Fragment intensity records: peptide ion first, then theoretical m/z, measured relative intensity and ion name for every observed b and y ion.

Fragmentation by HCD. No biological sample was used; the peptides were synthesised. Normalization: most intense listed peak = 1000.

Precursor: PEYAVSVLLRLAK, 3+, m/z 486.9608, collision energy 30
(147.113 m/z, 123) <y1>; (218.150 m/z, 53) <y2>; (227.103 m/z, 438) <b2>; (357.255 m/z, 123) <y6++>
(390.166 m/z, 123) <b3>; (406.789 m/z, 53) <y7++>; (450.305 m/z, 175) <y8++>; (461.203 m/z, 140) <b4>
(499.840 m/z, 193) <y9++>; (535.358 m/z, 228) <y10++>; (560.271 m/z, 88) <b5>; (616.890 m/z, 649) <y11++>
(621.366 m/z, 35) <b11++>; (647.304 m/z, 123) <b6>; (656.885 m/z, 18) <b12++>; (681.411 m/z, 1000) <y12++>
(713.503 m/z, 456) <y6>; (812.572 m/z, 140) <y7>; (899.604 m/z, 333) <y8>; (998.672 m/z, 105) <y9>
(1069.709 m/z, 70) <y10>

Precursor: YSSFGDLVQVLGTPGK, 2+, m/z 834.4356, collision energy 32
(147.113 m/z, 70) <y1>; (204.134 m/z, 110) <y2>; (251.103 m/z, 160) <b2>; (301.187 m/z, 1000) <y3>
(338.135 m/z, 50) <b3>; (402.235 m/z, 140) <y4>; (459.256 m/z, 260) <y5>; (485.203 m/z, 20) <b4>
(572.340 m/z, 300) <y6>; (657.251 m/z, 60) <b6>; (671.409 m/z, 180) <y7>; (770.336 m/z, 30) <b7>
(799.467 m/z, 290) <y8>; (869.404 m/z, 30) <b8>; (898.536 m/z, 280) <y9>; (997.463 m/z, 30) <b9>
(1011.620 m/z, 130) <y10>; (1126.647 m/z, 110) <y11>; (1183.668 m/z, 330) <y12>; (1209.615 m/z, 10) <b11>
(1330.737 m/z, 80) <y13>; (1417.769 m/z, 80) <y14>; (1504.801 m/z, 30) <y15>

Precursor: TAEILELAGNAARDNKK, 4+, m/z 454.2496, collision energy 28
(138.108 m/z, 10) <y2++>; (147.113 m/z, 80) <y1>; (173.092 m/z, 80) <b2>; (275.208 m/z, 60) <y2>
(302.135 m/z, 180) <b3>; (348.856 m/z, 50) <y10+++>; (366.212 m/z, 20) <y6++>; (386.551 m/z, 40) <y11+++>
(389.251 m/z, 30) <y3>; (401.730 m/z, 30) <y7++>; (415.219 m/z, 210) <b4>; (458.752 m/z, 70) <y8++>
(487.262 m/z, 620) <y9++>; (522.781 m/z, 1000) <y10++>; (528.303 m/z, 110) <b5>; (579.323 m/z, 450) <y11++>
(643.844 m/z, 150) <y12++>; (657.345 m/z, 150) <b6>; (700.386 m/z, 40) <y13++>; (770.429 m/z, 30) <b7>
(973.517 m/z, 20) <y9>

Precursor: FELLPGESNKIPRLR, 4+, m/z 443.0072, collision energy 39
(175.119 m/z, 290) <y1>; (271.182 m/z, 70) <y4++>; (277.118 m/z, 580) <b2>; (288.203 m/z, 50) <y2>
(327.724 m/z, 50) <y5++>; (390.202 m/z, 140) <b3>; (390.563 m/z, 10) <y10+++>; (391.772 m/z, 70) <y6++>
(422.914 m/z, 430) <y11+++>; (448.793 m/z, 80) <y7++>; (492.309 m/z, 400) <y8++>; (503.286 m/z, 20) <b4>
(541.357 m/z, 240) <y4>; (556.830 m/z, 180) <y9++>; (585.341 m/z, 1000) <y10++>; (633.867 m/z, 810) <y11++>
(654.441 m/z, 50) <y5>; (690.410 m/z, 30) <y12++>; (782.536 m/z, 20) <y6>; (896.579 m/z, 20) <y7>
(983.611 m/z, 20) <y8>